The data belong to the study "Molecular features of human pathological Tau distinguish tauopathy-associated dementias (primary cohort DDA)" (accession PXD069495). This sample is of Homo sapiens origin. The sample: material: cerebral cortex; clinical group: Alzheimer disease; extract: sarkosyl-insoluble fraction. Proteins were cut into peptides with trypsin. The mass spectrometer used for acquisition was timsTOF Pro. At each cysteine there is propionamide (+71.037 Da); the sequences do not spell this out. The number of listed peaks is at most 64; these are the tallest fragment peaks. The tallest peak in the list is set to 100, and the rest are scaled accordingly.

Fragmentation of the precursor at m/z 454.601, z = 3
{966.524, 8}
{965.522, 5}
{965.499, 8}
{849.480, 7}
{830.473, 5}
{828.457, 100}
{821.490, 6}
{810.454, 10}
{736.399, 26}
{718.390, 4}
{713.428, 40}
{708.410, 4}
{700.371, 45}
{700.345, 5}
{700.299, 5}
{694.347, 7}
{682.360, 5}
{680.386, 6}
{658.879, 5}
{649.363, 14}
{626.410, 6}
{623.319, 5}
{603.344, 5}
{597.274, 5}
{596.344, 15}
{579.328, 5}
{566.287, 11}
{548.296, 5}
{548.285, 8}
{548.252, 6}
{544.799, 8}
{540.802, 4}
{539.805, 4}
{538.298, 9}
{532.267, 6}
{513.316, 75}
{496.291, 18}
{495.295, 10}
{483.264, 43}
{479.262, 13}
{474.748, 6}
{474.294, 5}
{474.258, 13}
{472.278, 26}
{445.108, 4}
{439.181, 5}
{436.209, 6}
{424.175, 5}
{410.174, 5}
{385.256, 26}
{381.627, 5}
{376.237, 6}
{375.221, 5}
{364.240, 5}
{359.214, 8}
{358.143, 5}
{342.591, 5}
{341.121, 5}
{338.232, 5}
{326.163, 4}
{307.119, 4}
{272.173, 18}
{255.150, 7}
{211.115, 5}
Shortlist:
1. GLLLHDSIQIPR: 99%
PTMs: none
Molecular formula: C61H104N18O17
Calculated mass: 1360.7827 Da
Matched intensity: 60%
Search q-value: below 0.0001
From protein: Dystrophin (DMD, P11532)
Residues: 3235-3246
Taxon: Homo sapiens
Order not fixed by the main ion series: G1-L2, P11-R12
Peak labels: 272.173 y2, 385.256 y3, 513.316 y4, 626.410 y5, 713.428 y6, 828.457 y7, 965.522 y8, 483.264 y8^2+, 539.805 y9^2+, 596.344 y10^2+, 649.363 b6, 736.399 b7, 849.480 b8, 255.150 y2-NH3, 496.291 y4-NH3, 810.454 y7-H2O, 474.258 y8-H2O^2+, 474.748 y8-NH3^2+, 718.390 b7-H2O, 821.490 a8, 479.262 int LLHD